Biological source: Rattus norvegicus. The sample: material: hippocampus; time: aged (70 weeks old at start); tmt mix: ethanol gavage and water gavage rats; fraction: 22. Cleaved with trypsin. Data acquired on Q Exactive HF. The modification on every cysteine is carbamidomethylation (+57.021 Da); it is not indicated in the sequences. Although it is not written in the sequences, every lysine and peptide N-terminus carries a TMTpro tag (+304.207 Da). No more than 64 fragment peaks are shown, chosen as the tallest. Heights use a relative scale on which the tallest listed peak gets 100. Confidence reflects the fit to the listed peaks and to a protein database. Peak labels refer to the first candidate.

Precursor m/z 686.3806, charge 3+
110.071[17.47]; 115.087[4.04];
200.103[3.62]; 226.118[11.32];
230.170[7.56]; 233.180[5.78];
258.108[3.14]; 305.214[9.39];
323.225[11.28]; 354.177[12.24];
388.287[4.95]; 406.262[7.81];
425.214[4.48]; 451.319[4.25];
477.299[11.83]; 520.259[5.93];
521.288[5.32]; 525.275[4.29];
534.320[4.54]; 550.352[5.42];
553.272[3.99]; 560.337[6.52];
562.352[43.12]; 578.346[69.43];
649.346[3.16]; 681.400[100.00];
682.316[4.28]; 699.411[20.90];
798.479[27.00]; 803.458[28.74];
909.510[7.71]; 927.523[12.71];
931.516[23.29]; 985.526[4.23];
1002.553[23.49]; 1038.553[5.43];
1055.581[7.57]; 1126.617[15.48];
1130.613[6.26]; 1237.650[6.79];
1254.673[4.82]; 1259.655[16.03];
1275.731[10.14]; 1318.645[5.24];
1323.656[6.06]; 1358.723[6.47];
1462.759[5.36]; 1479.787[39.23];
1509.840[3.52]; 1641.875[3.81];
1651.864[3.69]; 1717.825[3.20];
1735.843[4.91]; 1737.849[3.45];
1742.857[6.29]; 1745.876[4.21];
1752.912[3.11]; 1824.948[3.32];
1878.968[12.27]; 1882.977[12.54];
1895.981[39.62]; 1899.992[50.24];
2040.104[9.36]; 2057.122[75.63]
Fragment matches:
451.32: y1 +K
562.35: y2 +E[Dehydrated]
699.41: y3 +H
798.48: y4 +V
927.52: y5 +E
1055.58: y6 +Q
1126.62: y7 +A
1254.67: y8 +Q
1479.79: y10 +PQ
1651.86: y12 +AT
406.26: b1 +T
477.30: b2 +A
578.35: b3 +T
803.46: b5 +PQ
931.52: b6 +Q
1002.55: b7 +A
1130.61: b8 +Q
1259.66: b9 +E
1358.72: b10 +V
681.40: y3-H2O
909.51: y5-H2O
1038.55: y6-NH3
1237.65: y8-NH3
1462.76: y10-NH3
560.34: b3-H2O
985.53: b7-NH3
550.35: a3
2057.12: parent
200.10: int. QA
226.12: int. PQ
258.11: int. QE
354.18: int. PQQ
425.21: int. PQQA
553.27: int. PQQAQ
682.32: int. PQQAQE
110.07: immonium H
305.21: intact tag
Call: TATPQQAQEVHE[Dehydrated]K, fairly confident
Modified residues: dehydration on E12
Formula: C77[13C]14H147N21[15N]4O28
Matched intensity: 73%
Backbone bonds with an ion: 11 of 12
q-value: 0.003
Measured neutral mass: 2056.120 Da